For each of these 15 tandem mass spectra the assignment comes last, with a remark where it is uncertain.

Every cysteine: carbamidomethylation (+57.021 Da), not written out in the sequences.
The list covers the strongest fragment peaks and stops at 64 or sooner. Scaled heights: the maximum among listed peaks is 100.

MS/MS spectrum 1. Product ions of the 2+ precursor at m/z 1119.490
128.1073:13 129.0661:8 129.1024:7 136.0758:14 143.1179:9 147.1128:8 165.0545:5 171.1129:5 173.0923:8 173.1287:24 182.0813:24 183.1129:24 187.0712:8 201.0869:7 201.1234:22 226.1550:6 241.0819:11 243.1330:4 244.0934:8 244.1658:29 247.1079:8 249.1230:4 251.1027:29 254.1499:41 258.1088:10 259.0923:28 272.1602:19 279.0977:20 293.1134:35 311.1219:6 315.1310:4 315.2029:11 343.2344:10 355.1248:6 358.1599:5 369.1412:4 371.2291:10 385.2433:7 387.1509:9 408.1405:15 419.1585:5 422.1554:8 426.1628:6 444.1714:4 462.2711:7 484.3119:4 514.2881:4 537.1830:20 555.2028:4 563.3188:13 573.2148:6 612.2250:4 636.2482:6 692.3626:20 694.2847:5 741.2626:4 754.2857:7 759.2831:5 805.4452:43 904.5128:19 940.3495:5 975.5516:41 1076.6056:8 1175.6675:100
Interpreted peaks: none made
Likeliest peptide: no confident match

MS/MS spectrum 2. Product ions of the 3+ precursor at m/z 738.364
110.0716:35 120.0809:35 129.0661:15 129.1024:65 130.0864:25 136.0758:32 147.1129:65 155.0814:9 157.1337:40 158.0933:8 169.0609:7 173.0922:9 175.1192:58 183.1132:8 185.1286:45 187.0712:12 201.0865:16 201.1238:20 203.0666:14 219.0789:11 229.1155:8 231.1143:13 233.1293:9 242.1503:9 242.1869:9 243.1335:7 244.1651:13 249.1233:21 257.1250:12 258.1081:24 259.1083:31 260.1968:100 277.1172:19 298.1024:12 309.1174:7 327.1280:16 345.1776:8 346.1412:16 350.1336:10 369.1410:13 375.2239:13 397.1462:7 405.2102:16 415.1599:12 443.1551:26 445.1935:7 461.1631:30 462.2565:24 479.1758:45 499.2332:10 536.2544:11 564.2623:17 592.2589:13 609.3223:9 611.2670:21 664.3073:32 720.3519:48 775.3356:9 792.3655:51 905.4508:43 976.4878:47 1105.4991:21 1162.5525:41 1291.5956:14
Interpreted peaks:
ion	m/z
y_1	175.1192
y_3	405.2102
y_4	536.2544
y_5	664.3073
y_8	976.4878
y_1-NH3	158.0933
Y immonium	136.0758
Likeliest peptide: KYTQNSRIMDIQAQMTER
Certainty: leaning
Other candidates: KYTQNSRIMDIAQQMTER - doubtful

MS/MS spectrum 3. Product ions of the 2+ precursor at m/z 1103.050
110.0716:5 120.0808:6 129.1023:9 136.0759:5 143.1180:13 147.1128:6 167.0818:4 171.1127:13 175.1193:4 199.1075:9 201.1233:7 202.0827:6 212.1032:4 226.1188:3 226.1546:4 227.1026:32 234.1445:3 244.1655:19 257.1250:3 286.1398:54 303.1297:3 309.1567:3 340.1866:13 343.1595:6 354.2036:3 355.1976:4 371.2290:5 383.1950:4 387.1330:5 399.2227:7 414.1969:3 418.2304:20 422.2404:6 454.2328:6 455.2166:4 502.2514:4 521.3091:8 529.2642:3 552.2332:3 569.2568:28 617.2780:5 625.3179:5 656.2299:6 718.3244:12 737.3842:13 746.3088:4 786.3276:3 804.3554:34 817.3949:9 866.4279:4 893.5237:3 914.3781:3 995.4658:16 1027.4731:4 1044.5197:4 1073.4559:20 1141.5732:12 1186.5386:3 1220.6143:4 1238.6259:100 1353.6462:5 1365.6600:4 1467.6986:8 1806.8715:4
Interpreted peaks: none made
Likeliest peptide: no reliable match

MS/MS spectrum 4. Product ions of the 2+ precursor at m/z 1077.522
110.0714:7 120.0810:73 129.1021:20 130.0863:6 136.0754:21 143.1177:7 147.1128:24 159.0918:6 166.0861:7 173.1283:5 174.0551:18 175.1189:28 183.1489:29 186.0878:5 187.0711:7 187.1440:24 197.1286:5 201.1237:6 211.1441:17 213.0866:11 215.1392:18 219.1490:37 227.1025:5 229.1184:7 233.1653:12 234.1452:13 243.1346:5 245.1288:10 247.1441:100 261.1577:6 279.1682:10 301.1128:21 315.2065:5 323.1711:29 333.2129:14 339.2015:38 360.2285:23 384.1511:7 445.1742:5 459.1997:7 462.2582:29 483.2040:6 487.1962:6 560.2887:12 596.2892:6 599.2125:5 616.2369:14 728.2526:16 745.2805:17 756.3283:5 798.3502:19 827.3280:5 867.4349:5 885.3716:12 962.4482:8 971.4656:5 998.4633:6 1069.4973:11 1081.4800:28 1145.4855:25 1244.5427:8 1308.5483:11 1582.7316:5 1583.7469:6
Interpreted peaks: none made
Likeliest peptide: unknown

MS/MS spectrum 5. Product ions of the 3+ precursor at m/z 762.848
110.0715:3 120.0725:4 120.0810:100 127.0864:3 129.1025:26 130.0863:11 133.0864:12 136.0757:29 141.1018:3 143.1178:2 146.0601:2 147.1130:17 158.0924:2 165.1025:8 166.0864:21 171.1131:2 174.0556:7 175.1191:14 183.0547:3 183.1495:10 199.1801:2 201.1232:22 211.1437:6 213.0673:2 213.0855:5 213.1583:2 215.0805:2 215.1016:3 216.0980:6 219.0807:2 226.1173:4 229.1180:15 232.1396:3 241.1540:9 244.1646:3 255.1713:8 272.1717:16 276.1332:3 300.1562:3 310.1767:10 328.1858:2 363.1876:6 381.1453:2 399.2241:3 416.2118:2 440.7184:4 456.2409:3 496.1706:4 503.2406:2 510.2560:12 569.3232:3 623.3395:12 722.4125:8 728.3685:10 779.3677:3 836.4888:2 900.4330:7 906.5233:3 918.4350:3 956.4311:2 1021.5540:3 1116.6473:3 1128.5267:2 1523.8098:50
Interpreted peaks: none made
Likeliest peptide: unknown

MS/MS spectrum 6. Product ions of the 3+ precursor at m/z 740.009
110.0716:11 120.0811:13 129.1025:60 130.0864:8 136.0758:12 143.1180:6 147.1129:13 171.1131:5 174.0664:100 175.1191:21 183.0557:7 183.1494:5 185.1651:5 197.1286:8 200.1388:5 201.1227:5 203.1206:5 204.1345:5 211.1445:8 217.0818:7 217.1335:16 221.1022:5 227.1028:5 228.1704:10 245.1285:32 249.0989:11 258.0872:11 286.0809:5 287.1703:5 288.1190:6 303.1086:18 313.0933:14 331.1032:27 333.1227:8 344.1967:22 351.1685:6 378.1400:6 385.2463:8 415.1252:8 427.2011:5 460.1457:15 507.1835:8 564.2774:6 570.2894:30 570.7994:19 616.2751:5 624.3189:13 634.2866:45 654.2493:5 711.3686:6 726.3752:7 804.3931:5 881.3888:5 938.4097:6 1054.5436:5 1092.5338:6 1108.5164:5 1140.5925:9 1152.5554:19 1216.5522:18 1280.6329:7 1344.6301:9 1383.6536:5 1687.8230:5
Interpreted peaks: none made
Likeliest peptide: unassigned

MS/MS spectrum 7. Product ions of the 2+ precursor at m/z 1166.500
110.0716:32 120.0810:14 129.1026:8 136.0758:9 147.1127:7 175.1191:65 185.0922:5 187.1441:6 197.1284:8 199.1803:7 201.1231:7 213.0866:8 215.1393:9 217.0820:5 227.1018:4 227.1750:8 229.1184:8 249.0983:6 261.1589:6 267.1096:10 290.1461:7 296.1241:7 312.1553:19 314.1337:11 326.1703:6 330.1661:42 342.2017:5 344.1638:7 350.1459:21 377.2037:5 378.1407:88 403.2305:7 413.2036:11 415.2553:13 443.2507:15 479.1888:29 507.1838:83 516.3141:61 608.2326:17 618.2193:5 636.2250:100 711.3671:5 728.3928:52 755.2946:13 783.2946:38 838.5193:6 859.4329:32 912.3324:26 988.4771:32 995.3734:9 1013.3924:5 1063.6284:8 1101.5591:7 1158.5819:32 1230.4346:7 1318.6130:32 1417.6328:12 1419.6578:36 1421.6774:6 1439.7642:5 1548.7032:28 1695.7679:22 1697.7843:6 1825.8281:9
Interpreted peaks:
ion	m/z
y_1	175.1191
y_2	290.1461
y_3	403.2305
y_4	516.3141
y_14	1695.7679
b_2-CH4SO	197.1284
Likeliest peptide: IM[Oxidation]SCECDKKEMSEGDLLDR
Certainty: tentative
Other candidates: IMSCECDKKEM[Oxidation]SEGDLLDR - doubtful

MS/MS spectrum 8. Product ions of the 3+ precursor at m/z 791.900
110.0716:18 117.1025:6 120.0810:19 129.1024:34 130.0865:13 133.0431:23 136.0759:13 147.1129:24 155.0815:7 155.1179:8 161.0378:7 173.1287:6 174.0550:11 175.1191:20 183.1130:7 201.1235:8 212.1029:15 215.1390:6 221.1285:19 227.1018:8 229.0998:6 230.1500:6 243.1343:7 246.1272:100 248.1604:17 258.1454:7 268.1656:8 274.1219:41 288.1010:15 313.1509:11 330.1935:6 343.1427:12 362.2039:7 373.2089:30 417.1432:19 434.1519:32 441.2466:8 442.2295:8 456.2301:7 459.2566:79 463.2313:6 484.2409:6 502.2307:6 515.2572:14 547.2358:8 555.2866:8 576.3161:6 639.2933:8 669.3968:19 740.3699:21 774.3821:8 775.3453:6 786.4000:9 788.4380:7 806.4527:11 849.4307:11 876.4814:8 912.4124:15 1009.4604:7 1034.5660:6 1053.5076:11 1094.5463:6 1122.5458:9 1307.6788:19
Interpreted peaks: none made
Likeliest peptide: no peptide assigned

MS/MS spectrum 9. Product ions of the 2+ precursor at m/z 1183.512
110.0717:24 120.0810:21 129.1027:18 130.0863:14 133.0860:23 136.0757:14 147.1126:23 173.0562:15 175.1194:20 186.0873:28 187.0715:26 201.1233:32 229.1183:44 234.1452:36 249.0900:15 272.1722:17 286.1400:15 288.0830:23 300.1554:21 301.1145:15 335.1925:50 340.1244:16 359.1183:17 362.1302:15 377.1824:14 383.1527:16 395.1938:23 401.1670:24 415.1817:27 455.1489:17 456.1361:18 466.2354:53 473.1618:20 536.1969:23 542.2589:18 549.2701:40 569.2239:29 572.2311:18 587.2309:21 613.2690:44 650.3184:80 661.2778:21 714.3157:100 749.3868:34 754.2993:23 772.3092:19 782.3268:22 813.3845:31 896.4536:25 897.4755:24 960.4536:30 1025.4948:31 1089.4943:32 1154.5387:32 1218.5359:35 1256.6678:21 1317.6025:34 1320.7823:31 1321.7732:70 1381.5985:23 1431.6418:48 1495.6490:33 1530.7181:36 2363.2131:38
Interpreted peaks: none made
Likeliest peptide: unassigned

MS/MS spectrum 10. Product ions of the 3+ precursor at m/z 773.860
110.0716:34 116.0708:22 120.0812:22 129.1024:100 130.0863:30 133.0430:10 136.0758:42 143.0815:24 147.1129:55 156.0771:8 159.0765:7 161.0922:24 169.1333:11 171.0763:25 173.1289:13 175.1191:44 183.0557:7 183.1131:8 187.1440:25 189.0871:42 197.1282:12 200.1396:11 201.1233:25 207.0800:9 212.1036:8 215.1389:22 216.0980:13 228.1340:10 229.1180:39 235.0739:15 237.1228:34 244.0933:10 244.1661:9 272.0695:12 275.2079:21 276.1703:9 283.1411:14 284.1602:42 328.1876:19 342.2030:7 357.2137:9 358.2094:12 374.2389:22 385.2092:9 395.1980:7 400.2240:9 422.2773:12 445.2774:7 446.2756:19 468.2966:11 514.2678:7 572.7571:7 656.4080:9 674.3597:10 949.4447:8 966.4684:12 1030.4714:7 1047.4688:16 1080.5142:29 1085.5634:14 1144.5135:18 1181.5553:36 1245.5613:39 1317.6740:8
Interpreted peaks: none made
Likeliest peptide: no peptide assigned

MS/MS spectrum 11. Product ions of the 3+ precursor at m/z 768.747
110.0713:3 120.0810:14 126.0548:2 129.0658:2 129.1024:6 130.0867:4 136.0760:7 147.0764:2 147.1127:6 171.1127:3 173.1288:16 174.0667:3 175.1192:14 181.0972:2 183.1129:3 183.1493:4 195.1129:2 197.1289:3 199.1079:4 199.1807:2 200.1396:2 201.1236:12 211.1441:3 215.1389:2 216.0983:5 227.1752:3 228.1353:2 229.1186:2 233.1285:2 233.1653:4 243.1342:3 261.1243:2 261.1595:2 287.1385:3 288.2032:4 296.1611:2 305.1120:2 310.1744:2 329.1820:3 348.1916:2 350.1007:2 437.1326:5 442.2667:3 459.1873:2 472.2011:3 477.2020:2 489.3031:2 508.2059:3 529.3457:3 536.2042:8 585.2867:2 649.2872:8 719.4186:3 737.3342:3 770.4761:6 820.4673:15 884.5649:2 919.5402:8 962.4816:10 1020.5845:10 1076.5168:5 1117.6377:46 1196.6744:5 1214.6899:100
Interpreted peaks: none made
Likeliest peptide: unassigned

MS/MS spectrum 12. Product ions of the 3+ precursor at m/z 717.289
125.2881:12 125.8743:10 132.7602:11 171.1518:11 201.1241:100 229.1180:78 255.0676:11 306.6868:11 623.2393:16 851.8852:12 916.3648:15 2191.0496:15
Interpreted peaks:
ion	m/z
b_2	229.1180
a_2	201.1241
Likeliest peptide: VECIDDSGCSSDKFCNTR
Certainty: tentative

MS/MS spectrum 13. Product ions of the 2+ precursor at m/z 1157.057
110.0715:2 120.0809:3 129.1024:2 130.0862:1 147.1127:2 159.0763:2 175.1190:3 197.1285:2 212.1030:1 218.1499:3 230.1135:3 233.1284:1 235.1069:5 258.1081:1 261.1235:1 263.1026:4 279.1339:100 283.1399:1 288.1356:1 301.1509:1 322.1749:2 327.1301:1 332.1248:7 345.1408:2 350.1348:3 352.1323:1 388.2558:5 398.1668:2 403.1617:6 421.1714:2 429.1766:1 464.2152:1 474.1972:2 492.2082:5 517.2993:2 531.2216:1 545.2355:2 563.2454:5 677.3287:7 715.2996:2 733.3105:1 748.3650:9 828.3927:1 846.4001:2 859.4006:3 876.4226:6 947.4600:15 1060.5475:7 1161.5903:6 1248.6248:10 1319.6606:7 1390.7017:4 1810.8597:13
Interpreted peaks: none made
Likeliest peptide: not identified

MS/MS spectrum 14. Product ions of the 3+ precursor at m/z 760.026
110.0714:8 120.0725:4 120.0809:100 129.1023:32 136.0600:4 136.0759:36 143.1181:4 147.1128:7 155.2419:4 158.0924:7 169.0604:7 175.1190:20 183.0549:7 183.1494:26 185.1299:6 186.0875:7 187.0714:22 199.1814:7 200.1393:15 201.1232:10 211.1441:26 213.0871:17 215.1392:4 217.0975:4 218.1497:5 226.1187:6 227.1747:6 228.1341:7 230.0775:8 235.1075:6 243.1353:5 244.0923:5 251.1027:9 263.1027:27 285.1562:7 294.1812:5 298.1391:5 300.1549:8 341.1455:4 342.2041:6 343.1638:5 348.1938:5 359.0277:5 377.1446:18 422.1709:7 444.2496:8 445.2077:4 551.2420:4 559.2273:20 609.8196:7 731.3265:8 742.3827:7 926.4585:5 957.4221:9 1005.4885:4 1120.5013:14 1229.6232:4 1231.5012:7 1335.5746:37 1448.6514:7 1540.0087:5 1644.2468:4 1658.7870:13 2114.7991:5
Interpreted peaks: none made
Likeliest peptide: no confident match

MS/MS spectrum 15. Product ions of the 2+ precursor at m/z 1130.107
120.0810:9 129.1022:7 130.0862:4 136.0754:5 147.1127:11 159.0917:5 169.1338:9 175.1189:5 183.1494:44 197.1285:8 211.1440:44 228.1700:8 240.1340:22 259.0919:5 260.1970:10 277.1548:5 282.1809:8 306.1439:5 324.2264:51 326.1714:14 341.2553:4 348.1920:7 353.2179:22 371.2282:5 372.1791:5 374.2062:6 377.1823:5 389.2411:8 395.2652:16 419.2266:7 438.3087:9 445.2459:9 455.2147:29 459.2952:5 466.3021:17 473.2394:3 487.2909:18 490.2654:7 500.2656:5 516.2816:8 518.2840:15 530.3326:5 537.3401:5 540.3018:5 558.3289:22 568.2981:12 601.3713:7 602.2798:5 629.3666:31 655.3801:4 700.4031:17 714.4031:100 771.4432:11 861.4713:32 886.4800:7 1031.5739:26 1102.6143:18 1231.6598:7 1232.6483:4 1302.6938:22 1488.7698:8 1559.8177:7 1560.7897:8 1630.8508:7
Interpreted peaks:
ion	m/z
y_1	175.1189
b_3	282.1809
b_12	1302.6938
b_14	1488.7698
W immonium	159.0917
Likeliest peptide: APLPPPVWM[Oxidation]SPLDAVNRNIR
Certainty: tentative

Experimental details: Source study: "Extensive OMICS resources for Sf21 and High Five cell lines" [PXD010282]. Species in the dataset: Spodoptera frugiperda and Trichoplusia ni. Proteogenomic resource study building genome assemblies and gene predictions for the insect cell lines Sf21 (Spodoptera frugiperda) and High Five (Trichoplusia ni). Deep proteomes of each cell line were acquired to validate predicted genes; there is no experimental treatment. The sample was digested using trypsin. Processing: isotope clusters collapsed and converted to charge 1; other peaks left as measured.